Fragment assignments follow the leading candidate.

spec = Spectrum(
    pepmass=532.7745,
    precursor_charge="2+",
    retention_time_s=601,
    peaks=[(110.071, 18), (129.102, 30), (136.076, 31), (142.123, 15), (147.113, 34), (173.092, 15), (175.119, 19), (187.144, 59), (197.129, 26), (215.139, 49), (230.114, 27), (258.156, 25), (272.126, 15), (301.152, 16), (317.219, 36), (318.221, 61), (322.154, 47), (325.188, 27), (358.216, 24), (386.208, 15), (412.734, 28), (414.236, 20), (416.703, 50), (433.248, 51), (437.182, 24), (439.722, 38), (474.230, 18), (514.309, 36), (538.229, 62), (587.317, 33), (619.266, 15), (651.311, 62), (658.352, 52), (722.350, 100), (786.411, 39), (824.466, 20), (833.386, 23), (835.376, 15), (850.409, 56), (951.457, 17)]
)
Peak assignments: [(175.119, "y_1 +R"), (322.154, "y_2 +M(ox)"), (437.182, "y_3 +D"), (538.229, "y_4 +T"), (651.311, "y_5 +L"), (722.350, "y_6 +A"), (850.409, "y_7 +Q"), (951.457, "y_8 +T"), (215.139, "b_2 +LT"), (414.236, "b_4 +QA"), (258.156, "y_2-CH4SO"), (474.230, "y_4-CH4SO"), (587.317, "y_5-CH4SO"), (658.352, "y_6-CH4SO"), (786.411, "y_7-CH4SO"), (833.386, "y_7-NH3"), (416.703, "y_7-H2O^2"), (197.129, "b_2-H2O"), (325.188, "b_3-H2O"), (187.144, "a_2"), (230.114, "int(TQ)"), (301.152, "int(TQA)")]
Leading candidate: LTQALTDM(ox)R - 0.99
Mods: oxidation on M8 | Chemical formula: C43H77N13O16S | Intensity explained: 63% | Source protein: Lamin B1 (lmnb1, A0A8D3A4T1) | Species: Scophthalmus maximus | Precursor neutral mass: 1063.534 Da

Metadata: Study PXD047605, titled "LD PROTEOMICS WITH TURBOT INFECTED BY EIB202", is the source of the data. The origin of the sample is Scophthalmus maximus. Recorded for this sample: material: liver lipid droplets; time: 48 hours post-injection; treatment: PBS injection (control). The peptides result from digestion with trypsin. The instrument was Q Exactive HF, and the fragmentation method was HCD.